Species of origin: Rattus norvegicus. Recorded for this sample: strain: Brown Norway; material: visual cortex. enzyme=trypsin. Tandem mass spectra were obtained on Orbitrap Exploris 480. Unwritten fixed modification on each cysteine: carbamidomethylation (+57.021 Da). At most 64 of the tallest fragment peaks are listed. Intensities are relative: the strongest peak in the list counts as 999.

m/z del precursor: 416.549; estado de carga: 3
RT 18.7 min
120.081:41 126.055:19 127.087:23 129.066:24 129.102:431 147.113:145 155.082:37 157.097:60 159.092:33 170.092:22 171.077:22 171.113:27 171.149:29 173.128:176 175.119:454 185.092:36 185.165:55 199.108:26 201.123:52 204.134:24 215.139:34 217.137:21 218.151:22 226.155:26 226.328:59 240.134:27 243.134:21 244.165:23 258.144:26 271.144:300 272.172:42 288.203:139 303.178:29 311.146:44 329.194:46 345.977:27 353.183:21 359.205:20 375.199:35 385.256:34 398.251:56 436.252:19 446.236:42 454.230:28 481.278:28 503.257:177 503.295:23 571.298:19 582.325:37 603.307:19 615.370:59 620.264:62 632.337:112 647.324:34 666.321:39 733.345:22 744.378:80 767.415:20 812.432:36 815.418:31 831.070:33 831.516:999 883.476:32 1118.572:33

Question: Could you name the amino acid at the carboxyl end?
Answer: Arginine (R).

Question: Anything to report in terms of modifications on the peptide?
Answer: The answer is no.

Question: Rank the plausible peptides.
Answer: KPPSATYGSSPR
Est. probability: 90%
Could also be: none found

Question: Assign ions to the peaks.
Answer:
* 175.119 = y1
* 226.155 = b2
* 272.172 = y2
* 359.205 = y3
* 446.236 = y4
* 481.278 = b5
* 503.257 = y5
* 582.325 = b6
* 666.321 = y6

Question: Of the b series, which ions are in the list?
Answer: b2, b5 and b6.

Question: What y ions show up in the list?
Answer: y1, y2, y3, y4, y5 and y6.

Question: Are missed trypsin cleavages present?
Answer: It has none.